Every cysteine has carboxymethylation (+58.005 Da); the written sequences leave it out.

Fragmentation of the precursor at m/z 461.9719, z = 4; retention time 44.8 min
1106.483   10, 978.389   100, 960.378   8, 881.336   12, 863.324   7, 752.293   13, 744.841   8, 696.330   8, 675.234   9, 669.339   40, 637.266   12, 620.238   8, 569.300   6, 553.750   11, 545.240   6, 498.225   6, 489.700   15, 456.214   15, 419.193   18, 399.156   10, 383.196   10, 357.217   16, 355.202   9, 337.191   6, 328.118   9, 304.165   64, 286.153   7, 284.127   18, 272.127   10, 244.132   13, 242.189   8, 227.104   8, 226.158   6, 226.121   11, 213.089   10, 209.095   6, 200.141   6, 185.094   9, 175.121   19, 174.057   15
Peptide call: IKDPDAVKPEDW[Dioxidation]DER (probable, 90%)
Calculated mass: 1843.8588 Da
Error: -0.2 ppm
Matched intensity: 83%
From protein: Calreticulin (CALR, P28491)
Neutral mass: 1843.858 Da
Residues the ladder does not order: I1-K2, P4-D5, A6-V7
Annotated peaks:
175.121,y1
304.165,y2
419.193,y3
637.266,y4
752.293,y5
881.336,y6
978.389,y7
489.700,y7^2+
1106.483,y8
553.750,y8^2+
744.841,y12^2+
242.189,b2
357.217,b3
569.300,b5
286.153,y2-18
620.238,y4-17
863.324,y6-18
960.378,y7-18
545.240,y8-17^2+
185.094,internal DP-28
209.095,internal PE-18
213.089,internal DP
226.158,internal KP
227.104,internal PE
244.132,internal KD
284.127,internal PDA
328.118,internal DPD
337.191,internal KPE-18
355.202,internal KPE
383.196,internal PDAV
399.156,internal DPDA
456.214,internal KDPD
675.234,internal PEDW[Dioxidation]D

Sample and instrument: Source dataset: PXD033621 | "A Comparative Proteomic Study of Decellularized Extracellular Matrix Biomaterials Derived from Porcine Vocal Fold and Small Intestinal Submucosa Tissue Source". Sample species: Sus scrofa. Proteins were subjected to digestion with trypsin. Acquired on Orbitrap Fusion.